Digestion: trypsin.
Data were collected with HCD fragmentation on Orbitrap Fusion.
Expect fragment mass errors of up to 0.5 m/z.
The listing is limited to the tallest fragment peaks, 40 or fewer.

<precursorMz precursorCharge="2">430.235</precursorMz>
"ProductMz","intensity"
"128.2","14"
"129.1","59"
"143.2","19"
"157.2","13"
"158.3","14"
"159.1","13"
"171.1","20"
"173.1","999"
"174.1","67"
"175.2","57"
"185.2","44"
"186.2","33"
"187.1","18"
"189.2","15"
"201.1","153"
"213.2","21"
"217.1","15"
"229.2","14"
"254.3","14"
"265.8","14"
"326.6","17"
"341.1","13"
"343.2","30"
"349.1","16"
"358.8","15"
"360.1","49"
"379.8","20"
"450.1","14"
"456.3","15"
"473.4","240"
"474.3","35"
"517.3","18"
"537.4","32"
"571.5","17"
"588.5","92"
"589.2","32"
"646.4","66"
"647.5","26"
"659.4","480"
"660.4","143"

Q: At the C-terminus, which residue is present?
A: Arginine, i.e. R.

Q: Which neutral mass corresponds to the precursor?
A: The calculation (m/z − 1.00728) × 2 returns 858.455 Da.

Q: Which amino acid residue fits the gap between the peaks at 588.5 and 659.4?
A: They sit 70.9 apart, and that matches alanine (A) (residue mass 71.0).

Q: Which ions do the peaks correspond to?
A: 173.1 [a2]; 175.2 [y1]; 201.1 [b2]; 343.2 [y3-NH3]; 360.1 [y3]; 473.4 [y4]; 474.3 [y4 isotope]; 588.5 [y5]; 659.4 [y6]; 660.4 [y6 isotope]

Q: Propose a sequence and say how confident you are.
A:
- TVADLNAR	99%

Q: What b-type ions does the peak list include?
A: b2.

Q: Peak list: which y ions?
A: y1, y3, y4, y5 and y6.

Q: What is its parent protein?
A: Putative acyl-coenzyme A synthetase (TK0001_3780, A0A2N9ASX2), residues 60 to 67; it is shared, with other genes numbering 1.